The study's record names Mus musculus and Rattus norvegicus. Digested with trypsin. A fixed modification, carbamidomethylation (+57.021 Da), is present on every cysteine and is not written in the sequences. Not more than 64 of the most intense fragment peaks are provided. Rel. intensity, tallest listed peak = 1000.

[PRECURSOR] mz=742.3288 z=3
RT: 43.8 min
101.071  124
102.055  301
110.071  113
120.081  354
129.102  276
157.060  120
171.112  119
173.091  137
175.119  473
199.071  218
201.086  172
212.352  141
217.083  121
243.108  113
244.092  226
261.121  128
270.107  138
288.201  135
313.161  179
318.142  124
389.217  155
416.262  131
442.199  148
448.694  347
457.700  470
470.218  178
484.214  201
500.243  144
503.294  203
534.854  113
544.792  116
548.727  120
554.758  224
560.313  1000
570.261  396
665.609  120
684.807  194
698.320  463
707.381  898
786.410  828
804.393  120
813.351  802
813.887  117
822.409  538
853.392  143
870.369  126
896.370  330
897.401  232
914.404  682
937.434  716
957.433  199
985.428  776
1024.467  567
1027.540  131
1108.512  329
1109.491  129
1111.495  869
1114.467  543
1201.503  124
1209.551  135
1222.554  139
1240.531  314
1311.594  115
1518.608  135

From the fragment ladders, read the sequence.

Since the precursor at m/z 742.3288 has charge 3+, its neutral mass is 2223.965 Da.

The y ions, taken from the C-terminus, build up from water plus a proton (19.018):
y1 175.119: +156.101 = R
y2 288.201: +113.082 = L/I
y3 416.262: +128.061 = Q
y4 503.294: +87.032 = S
y5 560.313: +57.019 = G
y6 707.381: +147.068 = F
y7 822.409: +115.028 = D
y8 937.434: +115.025 = D
y9 1024.467: +87.033 = S
y10 1111.495: +87.028 = S
y11 1240.531: +129.036 = E
Intact peptide (MH+) less the final y ion: 984.44 = a gap, left open

b series from the N-terminal end, starting value H+ (1.007):
b1 157.060: +156.053 = Q with the terminal +27.99
b2 313.161: +156.101 = R
b3 442.199: +129.038 = E
b4 570.261: +128.062 = Q
b5 698.320: +128.059 = Q
b6 813.351: +115.031 = D
b7 914.404: +101.053 = T
b8 985.428: +71.024 = A
b9 1114.467: +129.039 = E
b10 1201.503: +87.036 = S

The peptide [Formyl]-QREQQDTAESSDDFGSQLR is the match, with a theoretical mass of 2223.963 Da. These steps cannot tell L from I.

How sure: 90%
Annotation: 101.07 Imm-Q; 102.06 Imm-E; 120.08 Imm-F; 157.06 b1; 173.09 internal TA; 175.12 y1; 199.07 internal DT-H2O; 201.09 internal AE; 217.08 internal DT; 244.09 internal QD; 288.20 y2; 313.16 b2; 416.26 y3; 442.20 b3; 448.69 b7-H2O(2+); 457.70 b7(2+); 484.21 b8-H2O(2+); 503.29 y4; 548.73 b9-H2O(2+); 560.31 y5; 570.26 b4; 698.32 b5; 707.38 y6; 804.39 y7-H2O; 813.35 b6; 822.41 y7; 914.40 b7; 937.43 y8; 957.43 a8; 985.43 b8; 1024.47 y9; 1111.50 y10; 1114.47 b9; 1201.50 b10; 1240.53 y11